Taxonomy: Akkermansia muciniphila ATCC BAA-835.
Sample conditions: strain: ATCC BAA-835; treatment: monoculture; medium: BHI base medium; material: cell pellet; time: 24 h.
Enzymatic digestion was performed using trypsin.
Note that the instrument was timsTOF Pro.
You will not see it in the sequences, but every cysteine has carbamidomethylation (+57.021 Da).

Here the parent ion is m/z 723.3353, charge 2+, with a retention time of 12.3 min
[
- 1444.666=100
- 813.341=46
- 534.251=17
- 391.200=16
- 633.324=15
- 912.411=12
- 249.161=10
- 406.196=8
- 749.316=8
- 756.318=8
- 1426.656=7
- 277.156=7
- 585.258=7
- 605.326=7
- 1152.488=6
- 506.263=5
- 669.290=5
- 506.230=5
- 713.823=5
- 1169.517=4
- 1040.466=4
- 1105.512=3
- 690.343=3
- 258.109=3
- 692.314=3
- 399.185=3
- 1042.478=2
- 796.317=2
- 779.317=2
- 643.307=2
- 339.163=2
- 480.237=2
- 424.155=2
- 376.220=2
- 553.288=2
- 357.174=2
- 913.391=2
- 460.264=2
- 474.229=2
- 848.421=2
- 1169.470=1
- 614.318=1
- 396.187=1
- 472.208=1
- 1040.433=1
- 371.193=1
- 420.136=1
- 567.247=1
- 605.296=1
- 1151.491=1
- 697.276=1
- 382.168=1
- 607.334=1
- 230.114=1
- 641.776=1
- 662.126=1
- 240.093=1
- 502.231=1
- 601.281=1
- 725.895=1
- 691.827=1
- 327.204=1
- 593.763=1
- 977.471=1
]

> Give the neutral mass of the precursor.
Computed: 1444.656 Da. Method: (m/z − 1.00728) × 2.

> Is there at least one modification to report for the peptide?
Yes. Present: oxidation on M11.

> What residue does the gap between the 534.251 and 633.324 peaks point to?
Taking the difference yields 99.073, in agreement with valine (V), residue mass 99.068.

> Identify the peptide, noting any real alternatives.
YIEQVGSYDPM(ox)K - very high, 99%

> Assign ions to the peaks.
813.341: y7
534.251: b4
391.200: y3
633.324: b5
912.411: y8
249.161: a2
406.196: b3
756.318: y6
277.156: b2
585.258: y10^2
605.326: a5
1152.488: y10-NH3
506.263: a4
669.290: y5
506.230: y4
1169.517: y10
1040.466: y9
1105.512: y10-CH4SO
690.343: b6
258.109: int. EQ
796.317: y7-NH3
339.163: int. EQV-H2O
357.174: int. EQV
371.193: int. IEQ
1151.491: y10-H2O
230.114: int. EQ-CO
327.204: y3-CH4SO

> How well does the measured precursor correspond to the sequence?
By calculation the m/z is 723.3345, which means an error of +1.1 ppm.